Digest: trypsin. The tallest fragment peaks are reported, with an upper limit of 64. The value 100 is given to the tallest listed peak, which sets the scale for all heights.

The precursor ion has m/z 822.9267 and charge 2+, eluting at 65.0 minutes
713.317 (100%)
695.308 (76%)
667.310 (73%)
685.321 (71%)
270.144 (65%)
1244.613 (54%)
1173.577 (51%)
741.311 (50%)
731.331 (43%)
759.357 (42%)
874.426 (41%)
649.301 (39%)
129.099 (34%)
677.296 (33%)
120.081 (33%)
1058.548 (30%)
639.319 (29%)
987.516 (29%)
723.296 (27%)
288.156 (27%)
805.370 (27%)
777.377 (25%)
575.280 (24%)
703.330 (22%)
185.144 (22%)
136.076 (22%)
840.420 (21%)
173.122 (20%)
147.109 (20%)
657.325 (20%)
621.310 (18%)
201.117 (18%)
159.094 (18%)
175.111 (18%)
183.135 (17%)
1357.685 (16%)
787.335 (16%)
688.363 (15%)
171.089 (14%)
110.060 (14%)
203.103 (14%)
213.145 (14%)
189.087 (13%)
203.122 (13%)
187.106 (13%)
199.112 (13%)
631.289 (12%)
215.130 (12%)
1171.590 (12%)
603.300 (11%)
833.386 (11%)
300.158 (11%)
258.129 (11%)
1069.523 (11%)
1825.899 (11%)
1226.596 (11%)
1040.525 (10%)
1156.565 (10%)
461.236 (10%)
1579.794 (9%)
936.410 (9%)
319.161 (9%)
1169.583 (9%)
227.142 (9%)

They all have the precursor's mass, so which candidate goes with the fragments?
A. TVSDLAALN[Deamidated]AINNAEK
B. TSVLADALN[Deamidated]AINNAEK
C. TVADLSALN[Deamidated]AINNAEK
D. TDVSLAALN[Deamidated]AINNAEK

TSVLADALN[Deamidated]AINNAEK, candidate B. Matched fragment ions of the b and y series: 8 for A, 11 for B, 6 for C and 6 for D.

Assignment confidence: strong, 95%
Marked peaks: y4 461.24; y5 575.28; y6 688.36; y8 874.43; y9 987.52; y10 1058.55; y11 1173.58; y12 1244.61; y13 1357.69; b2 189.09; b3 288.16; y12-H2O 1226.60; b3-H2O 270.14; int LAD 300.16